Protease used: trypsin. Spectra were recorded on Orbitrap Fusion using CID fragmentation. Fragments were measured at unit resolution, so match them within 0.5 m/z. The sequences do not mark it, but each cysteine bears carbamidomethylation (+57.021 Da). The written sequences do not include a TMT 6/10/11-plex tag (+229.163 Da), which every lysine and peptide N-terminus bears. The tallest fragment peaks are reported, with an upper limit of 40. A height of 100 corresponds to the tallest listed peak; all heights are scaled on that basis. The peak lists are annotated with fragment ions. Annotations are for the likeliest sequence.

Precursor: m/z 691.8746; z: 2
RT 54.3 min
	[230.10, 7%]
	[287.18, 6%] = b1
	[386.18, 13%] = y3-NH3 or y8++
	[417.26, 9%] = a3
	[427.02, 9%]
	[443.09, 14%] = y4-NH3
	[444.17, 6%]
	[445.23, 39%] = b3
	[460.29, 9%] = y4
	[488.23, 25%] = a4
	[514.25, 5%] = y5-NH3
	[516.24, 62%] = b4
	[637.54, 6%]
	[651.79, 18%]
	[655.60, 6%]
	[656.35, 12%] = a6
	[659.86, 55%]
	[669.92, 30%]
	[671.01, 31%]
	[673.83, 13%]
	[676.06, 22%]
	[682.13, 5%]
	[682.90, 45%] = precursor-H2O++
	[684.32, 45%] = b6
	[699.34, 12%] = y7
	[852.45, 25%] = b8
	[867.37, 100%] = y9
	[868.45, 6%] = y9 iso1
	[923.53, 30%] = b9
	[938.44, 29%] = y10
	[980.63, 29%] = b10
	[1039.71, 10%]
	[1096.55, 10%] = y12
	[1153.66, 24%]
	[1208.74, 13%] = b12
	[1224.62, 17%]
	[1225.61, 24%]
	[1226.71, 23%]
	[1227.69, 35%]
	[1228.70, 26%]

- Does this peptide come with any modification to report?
  No, there is none to report.

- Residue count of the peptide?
  Residues: 13.

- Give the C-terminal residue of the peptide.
  It is arginine (R).

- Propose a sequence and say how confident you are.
  GGTAPAPAAGPMR (0.99)

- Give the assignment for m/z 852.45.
  The signal at m/z 852.45 is annotated b8: the first 8 residues (GGTAPAPA), charge 1+.

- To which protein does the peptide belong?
  NSFL1 cofactor p47 (PAPYR_1054, A0ABQ8UTG2), residues 205 to 217.

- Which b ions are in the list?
  b1, b3, b4, b6, b8, b9, b10 and b12.

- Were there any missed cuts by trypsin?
  No, none.